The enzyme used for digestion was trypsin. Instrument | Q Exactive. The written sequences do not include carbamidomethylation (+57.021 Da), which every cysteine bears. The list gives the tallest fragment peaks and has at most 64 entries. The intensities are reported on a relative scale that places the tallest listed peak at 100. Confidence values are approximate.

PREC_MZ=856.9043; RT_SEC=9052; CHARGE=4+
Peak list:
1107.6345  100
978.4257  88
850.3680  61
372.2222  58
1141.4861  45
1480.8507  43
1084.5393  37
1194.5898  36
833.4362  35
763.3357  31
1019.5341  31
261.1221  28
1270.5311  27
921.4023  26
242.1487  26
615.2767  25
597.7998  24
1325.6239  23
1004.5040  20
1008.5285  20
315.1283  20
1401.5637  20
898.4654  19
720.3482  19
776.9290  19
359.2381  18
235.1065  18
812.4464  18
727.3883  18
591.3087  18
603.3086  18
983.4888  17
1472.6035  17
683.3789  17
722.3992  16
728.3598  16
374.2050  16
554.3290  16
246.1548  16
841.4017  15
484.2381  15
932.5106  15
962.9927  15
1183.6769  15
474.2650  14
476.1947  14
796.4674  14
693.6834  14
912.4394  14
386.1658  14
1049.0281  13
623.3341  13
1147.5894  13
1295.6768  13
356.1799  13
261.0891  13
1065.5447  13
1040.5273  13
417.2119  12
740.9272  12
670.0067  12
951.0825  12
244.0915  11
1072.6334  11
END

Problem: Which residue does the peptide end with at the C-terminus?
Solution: Arginine, i.e. R.

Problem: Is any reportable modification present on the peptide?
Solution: Yes. Modification list: oxidation on M22.

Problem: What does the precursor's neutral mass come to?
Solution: Evaluating 4 × (m/z − 1.00728) gives 3423.588 Da.

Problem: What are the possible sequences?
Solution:
- MLGAHIVGTGAGEMINEAALAM(ox)EYGASCEDIAR (prob. 90%)

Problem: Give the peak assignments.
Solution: [(246.1548, "y2"), (359.2381, "y3"), (474.2650, "y4"), (603.3086, "y5"), (763.3357, "y6"), (850.3680, "y7"), (921.4023, "y8"), (978.4257, "y9"), (1141.4861, "y10"), (1270.5311, "y11"), (623.3341, "b6"), (722.3992, "b7"), (1008.5285, "b11"), (1065.5447, "b12"), (1194.5898, "b13"), (597.7998, "b13^2"), (1325.6239, "b14"), (841.4017, "b17^2"), (912.4394, "b19^2"), (1004.5040, "b21^2"), (242.1487, "internal LGA"), (315.1283, "internal NEA"), (386.1658, "internal NEAA")]

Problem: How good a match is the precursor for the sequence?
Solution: The error is +9.1 ppm, given a calculated m/z of 856.8965.

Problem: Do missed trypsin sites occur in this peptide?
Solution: Missed sites: 0.

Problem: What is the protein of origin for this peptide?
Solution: Dihydrolipoyl dehydrogenase (DLD, A0A671UEK6), residues 449 to 481.